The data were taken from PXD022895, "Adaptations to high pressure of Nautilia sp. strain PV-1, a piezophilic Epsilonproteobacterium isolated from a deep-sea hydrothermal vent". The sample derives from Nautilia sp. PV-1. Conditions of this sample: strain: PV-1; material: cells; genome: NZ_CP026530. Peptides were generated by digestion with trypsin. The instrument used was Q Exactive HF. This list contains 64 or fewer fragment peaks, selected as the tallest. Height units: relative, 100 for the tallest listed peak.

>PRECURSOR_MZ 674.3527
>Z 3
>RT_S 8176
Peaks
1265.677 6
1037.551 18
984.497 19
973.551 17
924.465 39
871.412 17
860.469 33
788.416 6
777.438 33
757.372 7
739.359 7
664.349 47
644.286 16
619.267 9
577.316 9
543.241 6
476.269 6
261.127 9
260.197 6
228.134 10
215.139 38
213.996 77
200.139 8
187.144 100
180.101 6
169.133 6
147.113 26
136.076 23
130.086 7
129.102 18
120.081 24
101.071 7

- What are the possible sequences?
  TLADENINILM(+15.99)ISTSEIK (prob. 99%)

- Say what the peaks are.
  147.113 is y1 | 260.197 is y2 | 476.269 is y4 | 577.316 is y5 | 664.349 is y6 | 777.438 is y7 | 924.465 is y8 | 1037.551 is y9 | 215.139 is b2 | 644.286 is b6 | 757.372 is b7 | 871.412 is b8 | 984.497 is b9 | 129.102 is y1-H2O | 130.086 is y1-NH3 | 860.469 is y8-CH4SO | 973.551 is y9-CH4SO | 739.359 is b7-H2O | 187.144 is a2 | 200.139 is NI-CO internal | 228.134 is NI internal | 261.127 is LM(+15.99) internal

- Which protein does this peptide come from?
  Aspartokinase (NAMH_1214, B9LAF0, Nautilia profundicola), residues 360 to 377.

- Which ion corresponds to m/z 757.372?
  m/z 757.372 represents b7, namely the first 7 residues (TLADENI), charge 1+.

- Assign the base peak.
  m/z 187.144 = a2; the first 2 residues (TL), charge 1+, minus CO.